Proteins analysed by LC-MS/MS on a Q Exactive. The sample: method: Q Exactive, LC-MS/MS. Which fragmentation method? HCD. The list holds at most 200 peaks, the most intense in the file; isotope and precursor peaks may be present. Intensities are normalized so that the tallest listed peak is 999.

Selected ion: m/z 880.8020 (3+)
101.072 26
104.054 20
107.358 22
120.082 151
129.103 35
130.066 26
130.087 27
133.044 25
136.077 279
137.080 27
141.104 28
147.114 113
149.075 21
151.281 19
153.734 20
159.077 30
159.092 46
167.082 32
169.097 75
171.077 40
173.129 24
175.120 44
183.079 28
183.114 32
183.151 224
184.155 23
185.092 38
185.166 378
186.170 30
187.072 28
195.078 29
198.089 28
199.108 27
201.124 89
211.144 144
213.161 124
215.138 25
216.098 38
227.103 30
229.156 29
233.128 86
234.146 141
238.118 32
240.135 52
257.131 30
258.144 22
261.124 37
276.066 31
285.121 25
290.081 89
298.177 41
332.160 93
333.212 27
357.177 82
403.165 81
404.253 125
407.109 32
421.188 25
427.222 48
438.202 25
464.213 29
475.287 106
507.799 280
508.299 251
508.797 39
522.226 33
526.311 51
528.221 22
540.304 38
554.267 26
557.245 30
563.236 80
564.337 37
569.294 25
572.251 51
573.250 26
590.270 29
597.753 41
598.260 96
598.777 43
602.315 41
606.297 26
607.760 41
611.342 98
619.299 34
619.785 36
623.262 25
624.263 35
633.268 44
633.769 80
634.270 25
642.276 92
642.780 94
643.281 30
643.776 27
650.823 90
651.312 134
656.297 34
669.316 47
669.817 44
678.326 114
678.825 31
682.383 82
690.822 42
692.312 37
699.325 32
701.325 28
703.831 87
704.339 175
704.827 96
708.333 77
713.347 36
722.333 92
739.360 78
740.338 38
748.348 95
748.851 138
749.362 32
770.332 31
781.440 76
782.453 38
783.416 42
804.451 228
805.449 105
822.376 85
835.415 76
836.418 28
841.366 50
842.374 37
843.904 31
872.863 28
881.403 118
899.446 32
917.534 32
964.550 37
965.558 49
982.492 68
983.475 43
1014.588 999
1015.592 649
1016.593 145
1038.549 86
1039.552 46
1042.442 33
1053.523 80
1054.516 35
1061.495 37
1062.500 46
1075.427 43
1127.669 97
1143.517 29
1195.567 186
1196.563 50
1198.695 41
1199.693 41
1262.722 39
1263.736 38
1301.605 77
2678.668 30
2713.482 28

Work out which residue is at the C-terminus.
That is lysine (K).

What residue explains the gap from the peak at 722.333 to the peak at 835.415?
For a gap of 113.082, the match is leucine or isoleucine (L/I), with residue mass 113.084.

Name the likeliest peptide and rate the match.
- VIPDHC(+57.02)IFASNTSALPISEIAAVSK - 0.99

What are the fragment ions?
120.08 immonium F, 129.10 y1-18, 130.09 y1-17, 133.04 immonium C(cam), 147.11 y1, 159.08 int. AS, 173.13 int. IS-28, 183.11 int. IS-18, 183.15 int. IP-28, 184.16 int. IP-28 13C, 185.17 a2, 186.17 a2 13C, 198.09 int. NT-18, 201.12 int. IS, 211.14 int. IP, 213.16 b2, 216.10 int. NT, 234.15 y2, 240.14 int. AVS-18, 258.14 int. AVS, 298.18 int. PIS, 333.21 y3, 404.25 y4, 427.22 int. PISE, 475.29 y5, 507.80 y10^2+, 508.30 y10^2+ 13C, 508.80 y10^2+ 13C2, 540.30 int. PISEI, 564.34 y11^2+, 611.34 int. PISEIA, 623.26 int. PDHC(+57.02)I, 669.32 b12-18^2+, 669.82 b12-18^2+ 13C, 678.33 b12^2+, 678.83 b12^2+ 13C, 722.33 b6, 748.35 b14-18^2+, 748.85 b14-17^2+, 770.33 int. PDHC(+57.02)IF, 804.45 y8, 805.45 y8 13C, 835.42 b7, 836.42 b7 13C, 917.53 y9, 982.49 b8, 1014.59 y10, 1015.59 y10 13C, 1016.59 y10 13C2, 1053.52 b9, 1127.67 y11, 1198.70 y12, 1199.69 y12 13C

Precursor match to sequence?
The calculated m/z is 880.7949, so the error is +8.1 ppm.

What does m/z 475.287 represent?
The annotation at m/z 475.287 is y5, which stands for the last 5 residues (AAVSK), charge 1+.

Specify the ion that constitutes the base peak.
What appears at m/z 1014.588 is y10, namely the last 10 residues (PISEIAAVSK), charge 1+.

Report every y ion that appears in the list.
y1, y2, y3, y4, y5, y8, y9, y10, y11 and y12.